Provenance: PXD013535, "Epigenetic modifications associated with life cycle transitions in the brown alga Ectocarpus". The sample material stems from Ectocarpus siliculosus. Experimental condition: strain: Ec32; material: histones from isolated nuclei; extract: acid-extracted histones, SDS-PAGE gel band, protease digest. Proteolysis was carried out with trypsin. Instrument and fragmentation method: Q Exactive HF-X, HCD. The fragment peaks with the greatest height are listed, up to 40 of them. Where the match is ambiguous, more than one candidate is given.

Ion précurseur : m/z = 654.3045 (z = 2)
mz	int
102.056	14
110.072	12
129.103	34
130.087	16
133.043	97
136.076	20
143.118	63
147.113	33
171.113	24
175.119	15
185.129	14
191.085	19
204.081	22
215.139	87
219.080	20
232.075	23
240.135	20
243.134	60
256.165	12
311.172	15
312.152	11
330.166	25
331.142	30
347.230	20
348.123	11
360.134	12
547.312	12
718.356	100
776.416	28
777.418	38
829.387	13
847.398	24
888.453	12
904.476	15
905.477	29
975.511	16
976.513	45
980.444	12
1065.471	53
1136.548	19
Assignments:
  102.056 E immonium
  129.103 y1-H2O
  130.087 y1-NH3
  147.113 y1
  215.139 a2
  243.134 b2
  312.152 b3-H2O
  330.166 b3
  348.123 int ESM
  718.356 y6
  829.387 y7-H2O
  847.398 y7
  1065.471 y9
Leading candidate: LESMEPC(pam)NSVK
Reliability: 0.70